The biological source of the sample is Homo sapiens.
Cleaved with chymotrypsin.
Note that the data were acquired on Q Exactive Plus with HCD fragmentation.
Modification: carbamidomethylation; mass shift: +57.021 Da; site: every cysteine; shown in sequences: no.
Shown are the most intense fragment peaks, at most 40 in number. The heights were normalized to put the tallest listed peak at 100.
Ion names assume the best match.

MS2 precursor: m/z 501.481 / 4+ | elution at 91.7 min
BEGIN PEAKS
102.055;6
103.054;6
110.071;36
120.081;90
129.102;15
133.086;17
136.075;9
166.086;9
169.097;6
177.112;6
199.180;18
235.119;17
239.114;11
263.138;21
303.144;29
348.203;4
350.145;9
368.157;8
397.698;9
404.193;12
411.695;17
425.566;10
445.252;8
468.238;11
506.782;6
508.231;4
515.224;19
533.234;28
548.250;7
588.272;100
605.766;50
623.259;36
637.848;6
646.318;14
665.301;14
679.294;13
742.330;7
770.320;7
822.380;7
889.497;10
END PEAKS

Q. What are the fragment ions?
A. y(1) at 166.086, y(2) at 303.144, y(3) at 404.193, y(4) at 533.234, y(5) at 646.318, b(6) at 588.272, b(8) at 822.380, b(8)++ at 411.695, b(9)++ at 468.238, b(10)++ at 548.250, b(11)++ at 605.766, b(12)++ at 679.294, y(4)-H2O at 515.224, internal-PH at 235.119, internal-TH at 239.114, internal-PHL at 348.203, internal-DPH at 350.145, internal-ETH at 368.157, internal-PHLC at 508.231, internal-PHLCD at 623.259, imm E at 102.055, imm H at 110.071, imm F at 120.081

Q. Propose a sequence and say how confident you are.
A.
  GSARTDPHLCDFLETHF | 99%